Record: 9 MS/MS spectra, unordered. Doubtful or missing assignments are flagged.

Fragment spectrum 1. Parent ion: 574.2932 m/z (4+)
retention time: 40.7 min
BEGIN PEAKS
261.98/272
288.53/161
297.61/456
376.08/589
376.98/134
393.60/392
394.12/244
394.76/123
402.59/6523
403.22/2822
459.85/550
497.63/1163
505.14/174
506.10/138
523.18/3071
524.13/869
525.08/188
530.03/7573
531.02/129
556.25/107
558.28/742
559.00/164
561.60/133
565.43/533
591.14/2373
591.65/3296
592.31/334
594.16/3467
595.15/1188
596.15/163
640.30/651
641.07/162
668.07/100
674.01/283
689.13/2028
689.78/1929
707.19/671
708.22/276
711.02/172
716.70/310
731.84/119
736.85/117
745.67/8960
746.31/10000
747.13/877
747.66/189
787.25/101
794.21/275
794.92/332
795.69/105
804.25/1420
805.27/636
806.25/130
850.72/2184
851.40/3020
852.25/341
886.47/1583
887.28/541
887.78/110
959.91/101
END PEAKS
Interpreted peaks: 746.31 b14²⁺ | 530.03 b15³⁺ | 402.59 y7²⁺ | 594.16 y5 | 523.18 y4 | 851.40 b16²⁺ | 591.14 b17³⁺ | 689.13 b13²⁺ | 886.47 b17²⁺ | 804.25 y7 | 595.15 y5 isotope | 497.63 b14³⁺ | 524.13 y4 isotope | 707.19 y6 | 805.27 y7 isotope | 376.08 y3 | 297.61 y5²⁺ | 708.22 y6 isotope | 794.21 b15²⁺ | 261.98 y4²⁺ | 376.98 y3 isotope
Putative peptide: KGETFSCMVGHEALPLAFTQK [99%]
Modifications: none
Precursor mass error: +8.8 ppm
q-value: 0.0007

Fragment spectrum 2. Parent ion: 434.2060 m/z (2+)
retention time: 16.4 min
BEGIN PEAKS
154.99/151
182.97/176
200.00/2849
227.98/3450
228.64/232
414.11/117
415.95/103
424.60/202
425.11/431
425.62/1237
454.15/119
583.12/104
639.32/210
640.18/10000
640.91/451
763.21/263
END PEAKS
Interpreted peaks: 640.18 y6 | 227.98 b2 | 200.00 a2 | 425.11 parent-H2O²⁺ | 454.15 y4 | 414.11 b4 | 583.12 y5
Putative peptide: NIGEFCGK [90%]
Modifications: none
Precursor mass error: +2.1 ppm
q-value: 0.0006
Species: Homo sapiens

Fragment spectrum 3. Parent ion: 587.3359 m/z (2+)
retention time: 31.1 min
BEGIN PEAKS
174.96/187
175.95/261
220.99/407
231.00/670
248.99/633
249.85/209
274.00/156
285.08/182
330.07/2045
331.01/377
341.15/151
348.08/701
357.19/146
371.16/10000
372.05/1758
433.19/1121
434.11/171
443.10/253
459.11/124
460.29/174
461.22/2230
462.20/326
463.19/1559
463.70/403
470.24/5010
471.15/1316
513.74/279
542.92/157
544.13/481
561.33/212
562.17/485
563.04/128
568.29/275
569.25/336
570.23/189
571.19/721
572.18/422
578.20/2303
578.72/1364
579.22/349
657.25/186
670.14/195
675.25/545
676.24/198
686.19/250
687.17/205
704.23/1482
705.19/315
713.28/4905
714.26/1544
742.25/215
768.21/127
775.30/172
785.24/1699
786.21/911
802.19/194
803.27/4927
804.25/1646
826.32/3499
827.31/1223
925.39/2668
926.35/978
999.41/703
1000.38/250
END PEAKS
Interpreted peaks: 371.16 y3 | 803.27 b7 | 578.20 parent-H2O²⁺ | 330.07 b3-NH3 | 372.05 y3 isotope | 785.24 b7-H2O | 804.25 b7 isotope | 714.26 y6 | 786.21 b7-H2O isotope | 571.19 b5-H2O | 999.41 b9 | 513.74 y9²⁺ | 568.29 y5-NH3 | 443.10 b4-NH3 | 1000.38 b9 isotope | 174.96 y1
Putative peptide: M(+15.99)AKLETLPVR [99%]
Modifications: oxidation on M1
Precursor mass error: -1.3 ppm
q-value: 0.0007
Species: Homo sapiens

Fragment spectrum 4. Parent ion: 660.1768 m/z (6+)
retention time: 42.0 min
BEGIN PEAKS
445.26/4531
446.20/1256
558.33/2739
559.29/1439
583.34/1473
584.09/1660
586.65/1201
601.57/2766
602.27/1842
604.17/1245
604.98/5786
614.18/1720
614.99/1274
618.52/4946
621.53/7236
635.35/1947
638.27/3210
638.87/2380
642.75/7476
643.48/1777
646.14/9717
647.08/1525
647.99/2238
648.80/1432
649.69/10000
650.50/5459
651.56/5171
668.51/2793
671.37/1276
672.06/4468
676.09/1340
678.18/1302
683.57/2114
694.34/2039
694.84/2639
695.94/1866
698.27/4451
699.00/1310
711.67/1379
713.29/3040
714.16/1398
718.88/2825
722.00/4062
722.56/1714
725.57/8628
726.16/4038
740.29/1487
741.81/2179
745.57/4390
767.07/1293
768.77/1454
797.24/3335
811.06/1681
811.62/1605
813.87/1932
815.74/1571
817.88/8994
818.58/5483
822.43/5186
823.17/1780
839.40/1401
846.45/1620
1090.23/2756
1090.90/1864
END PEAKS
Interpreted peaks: 642.75 y18³⁺ | 445.26 y4 | 713.29 b6 | 558.33 y5 | 647.99 b11²⁺ | 583.34 b10²⁺ | 714.16 b6 isotope | 671.37 y6 | 446.20 y4 isotope
Putative peptide: SFVHLEPMSHELPCGHTQTVQAHYILNGGTLLGLKK [90%]
Modifications: none
Precursor mass error: -1.7 ppm
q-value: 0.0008
Species: Homo sapiens

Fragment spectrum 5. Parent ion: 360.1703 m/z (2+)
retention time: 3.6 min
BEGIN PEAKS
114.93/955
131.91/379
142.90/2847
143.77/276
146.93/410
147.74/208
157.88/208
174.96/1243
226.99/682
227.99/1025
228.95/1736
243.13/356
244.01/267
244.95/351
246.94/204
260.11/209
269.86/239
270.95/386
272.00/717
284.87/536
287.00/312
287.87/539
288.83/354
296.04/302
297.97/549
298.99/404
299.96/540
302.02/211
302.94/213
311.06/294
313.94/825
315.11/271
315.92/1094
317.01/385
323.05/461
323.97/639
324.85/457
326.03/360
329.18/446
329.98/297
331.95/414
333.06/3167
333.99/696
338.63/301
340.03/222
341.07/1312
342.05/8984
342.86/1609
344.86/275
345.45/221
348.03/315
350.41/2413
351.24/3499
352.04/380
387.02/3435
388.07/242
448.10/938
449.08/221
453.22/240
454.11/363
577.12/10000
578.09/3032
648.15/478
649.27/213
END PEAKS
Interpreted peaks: 577.12 y5 | 351.24 parent-H2O²⁺ | 387.02 b4 | 333.06 y3 | 578.09 y5 isotope | 142.90 b2 | 228.95 y2-NH3 | 174.96 y1 | 227.99 y2-H2O | 114.93 a2 | 448.10 y4 | 272.00 b3 | 648.15 y6 | 388.07 b4 isotope | 449.08 y4 isotope | 649.27 y6 isotope
Putative peptide: AAEDSAR [60%]; alternatively something unlisted [40%]

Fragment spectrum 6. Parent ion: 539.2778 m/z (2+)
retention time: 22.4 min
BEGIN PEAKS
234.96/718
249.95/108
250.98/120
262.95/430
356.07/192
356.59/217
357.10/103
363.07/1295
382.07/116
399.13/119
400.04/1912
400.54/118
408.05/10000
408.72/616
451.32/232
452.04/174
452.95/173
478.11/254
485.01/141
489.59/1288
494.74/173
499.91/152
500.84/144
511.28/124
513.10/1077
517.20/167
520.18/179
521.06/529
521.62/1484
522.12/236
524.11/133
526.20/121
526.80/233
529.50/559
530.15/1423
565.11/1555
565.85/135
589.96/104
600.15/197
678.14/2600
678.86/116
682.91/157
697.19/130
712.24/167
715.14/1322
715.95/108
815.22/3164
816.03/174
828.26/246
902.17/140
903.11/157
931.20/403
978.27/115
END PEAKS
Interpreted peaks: 408.05 b8-H2O²⁺ or b8-NH3²⁺ | 815.22 b8-NH3 | 678.14 b6 | 400.04 y4 | 565.11 b5 | 530.15 parent-H2O²⁺ | 363.07 a3 | 513.10 y5 | 478.11 b4 | 816.03 b8-NH3 isotope
Putative peptide: M(+15.99)RSSSLPGAR [45%]; alternatively something unlisted [55%]

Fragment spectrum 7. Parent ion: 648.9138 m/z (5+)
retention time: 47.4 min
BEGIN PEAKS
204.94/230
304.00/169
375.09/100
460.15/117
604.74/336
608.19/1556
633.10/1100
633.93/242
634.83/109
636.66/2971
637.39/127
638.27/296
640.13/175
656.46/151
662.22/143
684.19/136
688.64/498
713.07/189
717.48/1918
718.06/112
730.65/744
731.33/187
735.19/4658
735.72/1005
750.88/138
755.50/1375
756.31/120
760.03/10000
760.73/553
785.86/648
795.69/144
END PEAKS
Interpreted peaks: 735.19 y20-H2O³⁺ | 204.94 b2
Putative peptide: TCVADESAENCDKSLHTLFGDKLCTVATLR [60%]; alternatively something unlisted [40%]

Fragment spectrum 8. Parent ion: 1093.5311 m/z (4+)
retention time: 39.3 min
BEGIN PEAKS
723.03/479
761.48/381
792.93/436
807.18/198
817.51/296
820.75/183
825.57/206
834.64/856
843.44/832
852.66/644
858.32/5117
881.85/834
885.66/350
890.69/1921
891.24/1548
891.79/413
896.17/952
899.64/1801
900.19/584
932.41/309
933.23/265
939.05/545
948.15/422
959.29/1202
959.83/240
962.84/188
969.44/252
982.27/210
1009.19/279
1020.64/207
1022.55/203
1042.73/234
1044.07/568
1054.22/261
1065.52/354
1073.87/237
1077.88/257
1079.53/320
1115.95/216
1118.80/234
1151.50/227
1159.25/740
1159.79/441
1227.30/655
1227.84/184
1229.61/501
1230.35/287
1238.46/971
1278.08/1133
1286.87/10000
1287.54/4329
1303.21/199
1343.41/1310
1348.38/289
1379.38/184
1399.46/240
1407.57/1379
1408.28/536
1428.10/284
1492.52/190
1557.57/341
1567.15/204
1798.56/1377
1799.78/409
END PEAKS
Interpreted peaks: 1286.87 y23²⁺ | 858.32 y23³⁺ | 1407.57 y25²⁺ | 959.29 y16²⁺ | 1278.08 y23-H2O²⁺ | 1238.46 y22²⁺ | 896.17 y24³⁺ | 834.64 b16-H2O²⁺ | 843.44 b16²⁺ | 900.19 b17²⁺ | 723.03 b14²⁺ | 1159.79 y20²⁺ | 1557.57 b15
Putative peptide: TPFVTHPGYDTGNGIQLPGTSGQQPSVGQQMIFEEHGFRR [90%]
Modifications: none
Precursor mass error: +0.6 ppm
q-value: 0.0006
Species: Homo sapiens

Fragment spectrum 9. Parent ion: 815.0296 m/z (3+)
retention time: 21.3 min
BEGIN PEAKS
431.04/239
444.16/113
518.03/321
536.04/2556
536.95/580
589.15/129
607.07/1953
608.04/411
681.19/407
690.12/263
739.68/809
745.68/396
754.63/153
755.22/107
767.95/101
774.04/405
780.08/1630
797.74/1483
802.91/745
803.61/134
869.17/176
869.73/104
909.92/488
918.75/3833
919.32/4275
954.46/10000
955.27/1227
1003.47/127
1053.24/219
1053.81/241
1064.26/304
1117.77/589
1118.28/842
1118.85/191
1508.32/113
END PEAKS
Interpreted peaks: 954.46 b18²⁺ | 919.32 b17²⁺ | 536.04 y5 | 607.07 y6 | 780.08 b22³⁺ or y22-H2O³⁺ | 1118.28 b21²⁺ | 739.68 b21-H2O³⁺ | 536.95 y5 isotope | 909.92 b17-H2O²⁺ | 608.04 y6 isotope | 681.19 b13-H2O²⁺ | 690.12 b13²⁺
Putative peptide: SYSCQVTHEGSTVEKTVAPTECS [90%]
Modifications: none
Precursor mass error: -0.4 ppm
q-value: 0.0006

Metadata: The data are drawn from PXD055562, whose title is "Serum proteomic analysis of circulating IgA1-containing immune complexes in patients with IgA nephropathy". The sample analysed here came from Homo sapiens. The digesting enzyme was trypsin. Instrument of acquisition: LTQ Orbitrap Velos. Fragment m/z values are accurate only to about 0.5.